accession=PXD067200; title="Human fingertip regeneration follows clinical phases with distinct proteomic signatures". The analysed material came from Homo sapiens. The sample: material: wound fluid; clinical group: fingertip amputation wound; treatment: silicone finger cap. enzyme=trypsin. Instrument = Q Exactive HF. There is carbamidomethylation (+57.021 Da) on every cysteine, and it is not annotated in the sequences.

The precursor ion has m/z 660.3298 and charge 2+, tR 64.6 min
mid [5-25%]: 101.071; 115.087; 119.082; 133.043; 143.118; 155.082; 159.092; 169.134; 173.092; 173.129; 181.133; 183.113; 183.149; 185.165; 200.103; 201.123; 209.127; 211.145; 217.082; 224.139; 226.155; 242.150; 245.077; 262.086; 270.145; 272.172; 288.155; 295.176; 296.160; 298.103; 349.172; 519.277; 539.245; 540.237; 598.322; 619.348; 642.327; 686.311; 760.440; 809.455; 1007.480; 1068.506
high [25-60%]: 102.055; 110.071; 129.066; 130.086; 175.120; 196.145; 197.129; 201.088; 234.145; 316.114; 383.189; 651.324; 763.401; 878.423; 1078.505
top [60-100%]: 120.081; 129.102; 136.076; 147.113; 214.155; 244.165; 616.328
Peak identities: 147.113 = y1+, 234.145 = y2+, 349.172 = y3+, 519.277 = y5+, 616.328 = y6+, 763.401 = y7+, 878.423 = y8+, 1078.505 = y10+, 242.150 = b2+, 129.102 = y1-H2O+, 130.086 = y1-NH3+, 598.322 = y6-H2O+, 224.139 = b2-H2O+, 295.176 = b3-H2O+, 296.160 = b3-NH3+, 539.245 = b5-H2O+, 686.311 = b6-H2O+, 1068.506 = b10-H2O+, 101.071 = a1+, 214.155 = a2+, 651.324 = parent-H2O++, 155.082 = int(PG), 173.092 = int(AE-CO), 201.088 = int(AE), 217.082 = int(ED-CO), 245.077 = int(ED), 298.103 = int(AED-H2O), 316.114 = int(AED), 102.055 = imm. E, 120.081 = imm. F
Call: QIAEDFPGIDSK
Assignment confidence: 0.99
Modifications: none
Calculated mass: 1318.6405 Da
Precursor mass error: +3.4 ppm
Protein's organism: Homo sapiens
Stretches of unproven order: Q1-I2, A3-E4, G8-I9